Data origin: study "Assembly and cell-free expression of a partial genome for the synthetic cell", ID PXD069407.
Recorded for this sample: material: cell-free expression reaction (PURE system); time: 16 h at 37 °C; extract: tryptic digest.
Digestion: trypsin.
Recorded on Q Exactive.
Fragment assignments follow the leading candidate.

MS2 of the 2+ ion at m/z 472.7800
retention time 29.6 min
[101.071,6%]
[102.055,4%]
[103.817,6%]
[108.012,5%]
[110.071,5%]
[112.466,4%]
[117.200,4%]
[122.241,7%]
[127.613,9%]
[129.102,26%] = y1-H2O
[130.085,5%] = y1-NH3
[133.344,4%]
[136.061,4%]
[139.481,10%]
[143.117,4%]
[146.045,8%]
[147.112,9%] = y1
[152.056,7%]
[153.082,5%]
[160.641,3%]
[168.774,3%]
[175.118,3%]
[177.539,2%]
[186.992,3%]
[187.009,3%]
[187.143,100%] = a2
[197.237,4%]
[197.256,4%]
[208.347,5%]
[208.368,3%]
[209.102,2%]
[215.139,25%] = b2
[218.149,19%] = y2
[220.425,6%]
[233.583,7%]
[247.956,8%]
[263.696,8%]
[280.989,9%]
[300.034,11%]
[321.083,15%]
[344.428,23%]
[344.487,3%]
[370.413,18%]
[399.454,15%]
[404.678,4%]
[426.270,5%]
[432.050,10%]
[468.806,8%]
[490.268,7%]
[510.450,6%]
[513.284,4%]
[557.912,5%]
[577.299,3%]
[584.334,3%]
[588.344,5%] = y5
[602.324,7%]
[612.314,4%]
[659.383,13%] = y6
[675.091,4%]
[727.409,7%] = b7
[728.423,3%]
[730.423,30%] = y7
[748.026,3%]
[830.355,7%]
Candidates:
1. TLAAVRDAK: confident
Modified residues: none
Elemental formula: C40H73N13O13
Matched intensity: 42%
Bond coverage: 5 of 8
Measured neutral mass: 943.545 Da
Residues the ladder does not order: T1-L2, V5-D7